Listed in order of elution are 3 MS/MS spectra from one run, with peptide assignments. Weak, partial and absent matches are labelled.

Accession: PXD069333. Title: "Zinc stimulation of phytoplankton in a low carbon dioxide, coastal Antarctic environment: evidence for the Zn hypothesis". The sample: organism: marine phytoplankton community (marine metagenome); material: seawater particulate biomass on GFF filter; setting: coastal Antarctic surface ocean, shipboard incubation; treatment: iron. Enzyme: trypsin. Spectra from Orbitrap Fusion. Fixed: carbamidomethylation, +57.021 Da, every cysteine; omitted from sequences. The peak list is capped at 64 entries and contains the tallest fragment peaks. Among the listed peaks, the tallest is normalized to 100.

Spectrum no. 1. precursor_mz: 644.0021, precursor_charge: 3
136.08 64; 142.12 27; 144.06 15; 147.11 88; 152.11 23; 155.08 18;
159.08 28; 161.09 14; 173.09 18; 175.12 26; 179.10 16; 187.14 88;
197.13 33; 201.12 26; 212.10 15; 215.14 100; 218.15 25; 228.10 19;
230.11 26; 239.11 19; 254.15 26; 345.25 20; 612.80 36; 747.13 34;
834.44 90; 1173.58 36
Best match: not identified

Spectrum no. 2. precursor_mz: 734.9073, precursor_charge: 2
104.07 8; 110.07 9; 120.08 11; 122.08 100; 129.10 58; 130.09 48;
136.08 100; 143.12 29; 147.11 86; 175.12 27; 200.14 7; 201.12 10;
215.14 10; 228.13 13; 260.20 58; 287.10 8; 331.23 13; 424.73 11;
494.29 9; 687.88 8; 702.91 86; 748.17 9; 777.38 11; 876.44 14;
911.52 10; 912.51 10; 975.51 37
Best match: KTVTAM[Oxidation]DIVYALK
Confidence: probable
Other contenders: nothing close
Formula: C66H113N15O20S | Calculated monoisotopic mass: 1467.8007 Da | Bonds covered: 5 of 12 | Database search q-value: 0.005
Ion assignments: 147.11 y1, 260.20 y2, 331.23 y3, 494.29 y4, 876.44 b8, 975.51 b9, 129.10 y1-H2O, 130.09 y1-NH3, 911.52 b9-CH4SO, 201.12 internal-TV, 136.08 imm(Y)

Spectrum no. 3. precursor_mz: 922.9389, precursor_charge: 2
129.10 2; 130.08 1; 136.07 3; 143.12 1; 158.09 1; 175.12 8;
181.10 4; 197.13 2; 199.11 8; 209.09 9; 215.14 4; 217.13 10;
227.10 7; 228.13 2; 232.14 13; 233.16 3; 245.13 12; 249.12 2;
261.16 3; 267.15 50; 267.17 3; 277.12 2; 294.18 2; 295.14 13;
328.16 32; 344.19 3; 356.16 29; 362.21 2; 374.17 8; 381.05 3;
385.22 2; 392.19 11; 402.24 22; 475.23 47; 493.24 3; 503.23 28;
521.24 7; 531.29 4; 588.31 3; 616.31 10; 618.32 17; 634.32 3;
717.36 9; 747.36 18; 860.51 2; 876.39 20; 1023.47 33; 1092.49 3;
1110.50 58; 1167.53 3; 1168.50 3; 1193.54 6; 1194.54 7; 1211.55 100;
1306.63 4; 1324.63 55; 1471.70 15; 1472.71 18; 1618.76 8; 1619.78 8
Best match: EPFFLSGTNYNEALSR
Confidence: probable
Other contenders: nothing close
Formula: C83H121N21O27 | Calculated monoisotopic mass: 1843.8741 Da | Bonds covered: 5 of 15 | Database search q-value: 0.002
Ion assignments: 175.12 y1, 1211.55 y11, 1324.63 y12, 1471.70 y13, 1618.76 y14, 227.10 b2, 374.17 b3, 521.24 b4, 634.32 b5, 158.09 y1-NH3, 245.13 y2-NH3, 1193.54 y11-H2O, 1194.54 y11-NH3, 1306.63 y12-H2O, 209.09 b2-H2O, 356.16 b3-H2O, 503.23 b4-H2O, 616.31 b5-H2O, 199.11 a2, 493.24 a4, 233.16 internal-FL-CO, 261.16 internal-FL, 267.15 internal-FF-CO, 295.14 internal-FF, 392.19 internal-PFF, 136.07 imm(Y), 1472.71 y13 M+1